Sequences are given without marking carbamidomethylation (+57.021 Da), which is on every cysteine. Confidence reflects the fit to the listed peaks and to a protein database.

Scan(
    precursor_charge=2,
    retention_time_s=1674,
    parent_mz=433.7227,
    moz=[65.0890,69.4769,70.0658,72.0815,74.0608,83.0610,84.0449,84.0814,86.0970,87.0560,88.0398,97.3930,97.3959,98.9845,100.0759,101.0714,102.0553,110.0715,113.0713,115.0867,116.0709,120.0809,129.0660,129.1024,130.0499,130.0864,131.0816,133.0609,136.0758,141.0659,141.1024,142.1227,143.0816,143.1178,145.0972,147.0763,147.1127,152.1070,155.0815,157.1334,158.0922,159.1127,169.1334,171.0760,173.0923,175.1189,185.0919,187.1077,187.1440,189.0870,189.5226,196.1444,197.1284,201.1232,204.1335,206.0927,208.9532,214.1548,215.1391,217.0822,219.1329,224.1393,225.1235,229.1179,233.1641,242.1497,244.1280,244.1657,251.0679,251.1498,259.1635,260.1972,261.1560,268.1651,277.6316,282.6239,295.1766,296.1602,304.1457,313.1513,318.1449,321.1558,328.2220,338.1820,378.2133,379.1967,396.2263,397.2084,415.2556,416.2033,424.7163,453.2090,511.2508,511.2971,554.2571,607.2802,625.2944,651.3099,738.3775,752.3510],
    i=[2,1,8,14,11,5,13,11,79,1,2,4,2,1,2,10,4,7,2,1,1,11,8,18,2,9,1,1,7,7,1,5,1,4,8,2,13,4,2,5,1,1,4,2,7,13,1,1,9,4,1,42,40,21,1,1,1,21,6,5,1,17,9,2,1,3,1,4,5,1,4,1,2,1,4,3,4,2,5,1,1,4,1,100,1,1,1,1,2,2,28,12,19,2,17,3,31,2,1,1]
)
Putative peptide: QLATDYR (prob. 99%)
Formula: C37H59N11O13; Precursor error: +1.7 ppm; Matched intensity: 57%; Cleavages seen: 6 of 6; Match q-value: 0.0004; Species: Porites lobata
Peak annotations: imm T (74.0608) | imm Q-NH3 (84.0449) | imm L/I (86.0970) | imm D (88.0398) | a1+ (101.0714) | imm Y (136.0758) | int(AT-CO) (145.0972) | int(AT-H2O) (155.0815) | y1-NH3+ (158.0922) | int(AT) (173.0923) | y1+ (175.1189) | int(TD-CO) (189.0870) | a2+ (214.1548) | int(TD) (217.0822) | b2-H2O+ (224.1393) | b2-NH3+ (225.1235) | b2+ (242.1497) | y4++ (277.6316) | b3-H2O+ (295.1766) | b3-NH3+ (296.1602) | y5-H2O++ (304.1457) | y5++ (313.1513) | y2-NH3+ (321.1558) | y2+ (338.1820) | b4-H2O+ (396.2263) | b4-NH3+ (397.2084) | p-H2O++ (424.7163) | y3+ (453.2090) | b5-H2O+ (511.2508) | y4+ (554.2571) | y5-H2O+ (607.2802) | y5+ (625.2944) | y6+ (738.3775)

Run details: Organism: Porites lobata. Conditions of this sample: material: coral fragment; extract: host S9 post-mitochondrial protein fraction, tryptic digest. Proteolytic enzyme: trypsin. Recorded with HCD fragmentation (instrument: Q Exactive).